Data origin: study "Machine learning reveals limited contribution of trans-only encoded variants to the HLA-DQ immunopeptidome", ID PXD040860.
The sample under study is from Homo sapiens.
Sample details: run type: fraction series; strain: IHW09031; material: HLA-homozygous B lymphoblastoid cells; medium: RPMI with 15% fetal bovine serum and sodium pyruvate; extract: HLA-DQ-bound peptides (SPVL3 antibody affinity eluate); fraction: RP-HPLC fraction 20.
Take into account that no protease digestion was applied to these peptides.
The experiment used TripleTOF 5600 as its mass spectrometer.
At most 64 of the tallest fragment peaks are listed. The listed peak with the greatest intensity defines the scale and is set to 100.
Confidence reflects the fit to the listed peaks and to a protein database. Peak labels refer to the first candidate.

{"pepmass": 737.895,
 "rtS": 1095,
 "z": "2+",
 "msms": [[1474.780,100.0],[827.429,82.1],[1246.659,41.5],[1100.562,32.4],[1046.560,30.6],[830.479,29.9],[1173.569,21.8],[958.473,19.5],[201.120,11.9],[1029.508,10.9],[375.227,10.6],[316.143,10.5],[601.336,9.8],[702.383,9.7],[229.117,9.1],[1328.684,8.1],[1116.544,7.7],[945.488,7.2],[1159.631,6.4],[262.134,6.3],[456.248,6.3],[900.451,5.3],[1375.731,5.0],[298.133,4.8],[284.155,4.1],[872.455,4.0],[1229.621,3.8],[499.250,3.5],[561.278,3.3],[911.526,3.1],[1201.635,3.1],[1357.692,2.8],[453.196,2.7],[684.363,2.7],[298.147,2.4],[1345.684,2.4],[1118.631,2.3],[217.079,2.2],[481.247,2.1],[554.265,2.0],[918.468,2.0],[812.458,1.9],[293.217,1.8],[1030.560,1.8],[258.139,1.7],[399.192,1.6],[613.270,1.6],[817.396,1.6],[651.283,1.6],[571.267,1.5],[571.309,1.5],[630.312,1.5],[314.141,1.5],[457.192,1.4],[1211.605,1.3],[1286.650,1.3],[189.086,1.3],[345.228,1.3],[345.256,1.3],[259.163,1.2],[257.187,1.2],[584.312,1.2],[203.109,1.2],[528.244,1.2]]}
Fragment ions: 1474.780 p | 1246.659 y11 | 1100.562 b10 | 1046.560 y9 | 830.479 y7 | 201.120 a2 | 1029.508 y9-NH3 | 375.227 y3 | 316.143 b3 | 229.117 b2 | 1328.684 b12 | 945.488 y8 | 1159.631 y10 | 262.134 y2 | 1375.731 y12 | 298.133 b3-H2O | 1229.621 y11-NH3 | 561.278 y5 | 1357.692 y12-H2O | 217.079 ES internal | 812.458 y7-H2O | 571.309 y10-H2O²⁺ | 189.086 ES-CO internal
Interpretation: VESITDIRADIDK 99%
Modifications: none
Formula: C62H107N17O24
Theoretical neutral mass: 1473.7675 Da
Backbone bonds with an ion: 10 of 12
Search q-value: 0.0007
From protein: Lysosome-associated membrane glycoprotein 1 (LAMP1, P11279)
Position in protein: 139-151
Taxon: Homo sapiens